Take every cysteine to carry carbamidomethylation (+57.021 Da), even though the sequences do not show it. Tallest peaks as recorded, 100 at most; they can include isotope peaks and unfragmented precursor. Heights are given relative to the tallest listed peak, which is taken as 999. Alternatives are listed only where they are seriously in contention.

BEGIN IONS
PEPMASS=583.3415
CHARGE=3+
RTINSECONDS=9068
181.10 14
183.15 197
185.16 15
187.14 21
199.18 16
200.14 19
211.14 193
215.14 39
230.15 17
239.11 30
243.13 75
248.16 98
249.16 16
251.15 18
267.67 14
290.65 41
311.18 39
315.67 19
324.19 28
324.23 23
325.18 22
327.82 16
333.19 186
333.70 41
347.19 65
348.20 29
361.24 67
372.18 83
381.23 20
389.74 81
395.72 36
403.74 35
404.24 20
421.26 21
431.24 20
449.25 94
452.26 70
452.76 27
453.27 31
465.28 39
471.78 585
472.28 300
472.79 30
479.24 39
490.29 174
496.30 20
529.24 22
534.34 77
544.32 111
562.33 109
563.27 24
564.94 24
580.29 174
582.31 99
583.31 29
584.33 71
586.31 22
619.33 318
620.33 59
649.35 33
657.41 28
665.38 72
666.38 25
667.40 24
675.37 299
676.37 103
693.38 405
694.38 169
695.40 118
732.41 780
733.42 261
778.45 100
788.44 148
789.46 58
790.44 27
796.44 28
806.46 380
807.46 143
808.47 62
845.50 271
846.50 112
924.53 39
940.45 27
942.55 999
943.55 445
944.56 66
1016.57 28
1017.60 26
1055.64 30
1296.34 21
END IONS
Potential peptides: {"MPLHTIIPLLQ[+0.9840]ELTK": "99%"}
Mods: deamidation on Q11
Chemical formula: C81H138N18O22S
Calculated mass: 1746.9954 Da
Share of listed intensity explained: 84%
Bond coverage: 10 of 14
Organism: Homo sapiens
Measured neutral mass: 1747.003 Da
Residues whose order the peaks leave open: M1-H4, T14-K15
Explained peaks: 248.16: y(2), 361.24: y(3), 490.29: y(4), 619.33: y(5), 732.41: y(6), 845.50: y(7), 942.55: y(8), 471.78: y(8)++, 1055.64: y(9), 479.24: b(4), 580.29: b(5), 290.65: b(5)++, 693.38: b(6), 347.19: b(6)++, 806.46: b(7), 403.74: b(7)++, 452.26: b(8)++, 230.15: y(2)-H2O, 472.28: y(4)-H2O, 924.53: y(8)-H2O, 695.40: y(12)-NH3++, 675.37: b(6)-H2O, 788.44: b(7)-H2O, 665.38: a(6), 183.15: internal-PL-CO, 187.14: internal-TI-CO, 211.14: internal-PL, 215.14: internal-TI, 239.11: internal-HT, 243.13: internal-LQ[+0.9840], 251.15: internal-LH, 324.23: internal-IIP, 348.20: internal-PLH, 372.18: internal-LQ[+0.9840]E, 449.25: internal-PLHT, 453.27: internal-PLLQ[+0.9840], 465.28: internal-LHTI, 562.33: internal-PLHTI, 582.31: internal-PLLQ[+0.9840]E, 404.24: b(7)++ M+1, 452.76: b(8)++ M+1, 583.31: internal-PLLQ[+0.9840]E M+1, 666.38: a(6) M+1, 676.37: b(6)-H2O M+1, 694.38: b(6) M+1, 733.42: y(6) M+1, 807.46: b(7) M+1, 808.47: b(7) M+2, 846.50: y(7) M+1, 943.55: y(8) M+1, 944.56: y(8) M+2

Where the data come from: Organism of origin: Homo sapiens. The sample: run type: fraction series; material: cell lysate tryptic digest; method: 2D SCX-RP UHPLC-MS/MS, long gradients; fraction: SCX 100 mM salt step. The peptides come from proteins digested with trypsin. Fragment ions were generated by HCD.